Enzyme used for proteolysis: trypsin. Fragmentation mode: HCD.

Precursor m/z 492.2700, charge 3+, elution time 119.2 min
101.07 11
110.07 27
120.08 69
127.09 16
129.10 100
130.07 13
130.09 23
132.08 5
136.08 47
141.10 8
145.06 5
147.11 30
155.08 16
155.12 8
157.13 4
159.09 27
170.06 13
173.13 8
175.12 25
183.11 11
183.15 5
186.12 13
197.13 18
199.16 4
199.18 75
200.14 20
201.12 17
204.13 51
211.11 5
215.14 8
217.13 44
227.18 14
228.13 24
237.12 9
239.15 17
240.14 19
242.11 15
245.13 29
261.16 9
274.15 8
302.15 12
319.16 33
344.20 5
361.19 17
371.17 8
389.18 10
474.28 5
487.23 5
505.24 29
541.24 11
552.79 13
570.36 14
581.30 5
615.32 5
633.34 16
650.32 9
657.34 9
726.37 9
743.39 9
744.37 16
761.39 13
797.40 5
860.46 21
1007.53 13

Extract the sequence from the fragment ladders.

Precursor m/z 492.2700, charge 3+, neutral mass 1473.788 Da.

y series | from C-terminus | start H2O + H+ (19.018):
y1 147.11: +128.09 = K
y2 204.13: +57.02 = G
y3 319.16: +115.03 = possibly D
y4 505.24: +186.08 = W
y5 633.34: +128.10 = K
y6 761.39: +128.05 = Q
y7 860.46: +99.07 = V
y8 1007.53: +147.07 = F
Difference between MH+ and the last y ion: 467.27 = a gap, left open

These steps get as far as [467.27]FVQKW[115.03]GK, leaving the gaps open.

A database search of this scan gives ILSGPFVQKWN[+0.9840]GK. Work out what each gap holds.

- ILSGP: calculated 467.274, observed 467.27
- N[+0.9840]: calculated 115.027, observed 115.03
Calculated mass 1473.798 Da; observed 1473.788 Da.

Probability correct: 0.90
Ions assigned:
147.11  y1 +K
204.13  y2 +G
319.16  y3 +N[+0.9840]
505.24  y4 +W
633.34  y5 +K
761.39  y6 +Q
860.46  y7 +V
1007.53  y8 +F
552.79  y9^2+ +P
581.30  y10^2+ +G
227.18  b2 +IL
129.10  y1-H2O
130.09  y1-NH3
186.12  y2-H2O
487.23  y4-H2O
744.37  y6-NH3
199.18  a2
242.11  int. SGP
302.15  int. GPF
344.20  int. PFV
389.18  int. SGPF
101.07  imm. Q
120.08  imm. F
159.09  imm. W